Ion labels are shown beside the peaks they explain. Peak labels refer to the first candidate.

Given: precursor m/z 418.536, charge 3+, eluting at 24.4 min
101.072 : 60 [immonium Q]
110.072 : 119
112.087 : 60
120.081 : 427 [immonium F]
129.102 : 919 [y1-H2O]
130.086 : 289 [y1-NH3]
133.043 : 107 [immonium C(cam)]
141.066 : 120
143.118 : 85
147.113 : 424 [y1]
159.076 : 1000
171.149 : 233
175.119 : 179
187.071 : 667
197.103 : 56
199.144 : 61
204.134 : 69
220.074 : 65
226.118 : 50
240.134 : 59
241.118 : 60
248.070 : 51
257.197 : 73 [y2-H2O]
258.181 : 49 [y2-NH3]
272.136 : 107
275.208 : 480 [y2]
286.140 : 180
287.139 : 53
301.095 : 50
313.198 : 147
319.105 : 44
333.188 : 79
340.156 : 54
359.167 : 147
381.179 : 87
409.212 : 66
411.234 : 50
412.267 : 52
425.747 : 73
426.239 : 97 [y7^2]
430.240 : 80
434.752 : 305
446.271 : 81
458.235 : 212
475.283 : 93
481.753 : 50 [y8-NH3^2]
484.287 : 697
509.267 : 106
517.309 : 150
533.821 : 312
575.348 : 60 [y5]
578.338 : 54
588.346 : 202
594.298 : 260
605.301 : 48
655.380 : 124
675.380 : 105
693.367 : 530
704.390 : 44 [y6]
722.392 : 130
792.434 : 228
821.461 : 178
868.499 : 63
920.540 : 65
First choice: NC[Carbamidomethyl]QFETAQKK (prob. 99%)
Mods: carbamidomethylation on C2; Theoretical neutral mass: 1252.5870 Da; Matched intensity: 27%; Bond coverage: 5 of 9; From protein: Disintegrin and metalloproteinase domain-containing protein 17 (Adam17, Q9Z0F8); Residues: 524-533; Organism: Mus musculus; Residues whose order the peaks leave open: N1-Q3, T6-Q8

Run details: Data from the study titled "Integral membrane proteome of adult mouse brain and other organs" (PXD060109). Source organism: Mus musculus. Sample details: genotype: wild type; material: kidney; extract: integral membrane fraction (carbonate-extracted); time: adult. Protein digestion was performed with trypsin.